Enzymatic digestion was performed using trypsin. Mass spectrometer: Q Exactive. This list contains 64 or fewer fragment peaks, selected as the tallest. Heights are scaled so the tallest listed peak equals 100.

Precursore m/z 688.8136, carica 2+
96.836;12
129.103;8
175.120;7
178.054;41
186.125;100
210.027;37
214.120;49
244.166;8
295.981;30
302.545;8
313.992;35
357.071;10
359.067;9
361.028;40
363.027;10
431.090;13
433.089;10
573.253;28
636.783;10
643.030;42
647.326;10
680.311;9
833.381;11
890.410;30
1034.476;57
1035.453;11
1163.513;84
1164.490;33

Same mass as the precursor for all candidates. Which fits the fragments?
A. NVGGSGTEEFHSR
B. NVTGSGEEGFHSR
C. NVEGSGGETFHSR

The answer is C. Totals of matched b and y ions: 4 for A, 3 for B and 7 for C.

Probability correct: 0.99
Assigned peaks: 175.120 -> y1, 186.125 -> a2, 214.120 -> b2, 573.253 -> y11-H2O(2+), 647.326 -> y5, 680.311 -> p-NH3(2+), 833.381 -> y7, 890.410 -> y8, 1034.476 -> y10, 1163.513 -> y11